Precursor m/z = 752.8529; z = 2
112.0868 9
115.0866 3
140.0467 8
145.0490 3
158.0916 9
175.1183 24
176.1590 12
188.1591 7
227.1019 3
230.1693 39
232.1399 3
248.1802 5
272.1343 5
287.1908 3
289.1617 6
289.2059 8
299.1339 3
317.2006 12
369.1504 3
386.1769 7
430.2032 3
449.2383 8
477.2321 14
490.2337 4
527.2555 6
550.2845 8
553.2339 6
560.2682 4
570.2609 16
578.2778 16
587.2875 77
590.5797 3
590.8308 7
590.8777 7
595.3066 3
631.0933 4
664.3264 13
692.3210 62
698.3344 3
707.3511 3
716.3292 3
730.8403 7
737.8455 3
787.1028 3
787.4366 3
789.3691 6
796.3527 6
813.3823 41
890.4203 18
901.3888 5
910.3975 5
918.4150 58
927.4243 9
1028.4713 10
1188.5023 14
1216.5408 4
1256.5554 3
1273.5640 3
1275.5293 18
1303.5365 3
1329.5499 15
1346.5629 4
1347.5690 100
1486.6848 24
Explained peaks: 112.09 = imm(R-NH3) | 158.09 = y1-NH3 | 175.12 = y1 | 227.10 = internal PE | 230.17 = intact tag | 232.14 = y2 | 272.13 = y3-NH3 | 289.16 = y3 | 289.21 = a1 | 299.13 = internal PSN | 317.20 = b1 | 386.18 = y4-NH3 | 449.24 = a2 | 477.23 = b2 | 490.23 = y5 | 550.28 = a3 | 560.27 = b3-H2O | 570.26 = y6-NH3 | 578.28 = b3 | 587.29 = y6 | 664.33 = a4 | 692.32 = b4 | 716.33 = y7 | 789.37 = b5 | 796.35 = y8-NH3 | 813.38 = y8 | 890.42 = a6 | 901.39 = b6-NH3 | 910.40 = y9-NH3 | 918.42 = b6 | 927.42 = y9 | 1028.47 = y10 | 1188.50 = y11 | 1216.54 = b9 | 1273.56 = b10
Peptide call: [+229.1629]-SC[+57.0215]TNPEPSNGGR
How sure: almost certain, 99%
Modified residues: a TMT 6/10/11-plex tag on the N-terminus and carbamidomethylation on C2
Formula: C56[13C]4H98N19[15N]O23S
Theoretical neutral mass: 1503.6939 Da
Mass error: -1.8 ppm
Bonds covered: 10 of 11
Protein's organism: Nematostella vectensis

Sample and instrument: Organism: Nematostella vectensis. Conditions of this sample: material: decellularized mesoglea (extracellular matrix). Peptides were generated by digestion with trypsin. Data were collected on Q Exactive.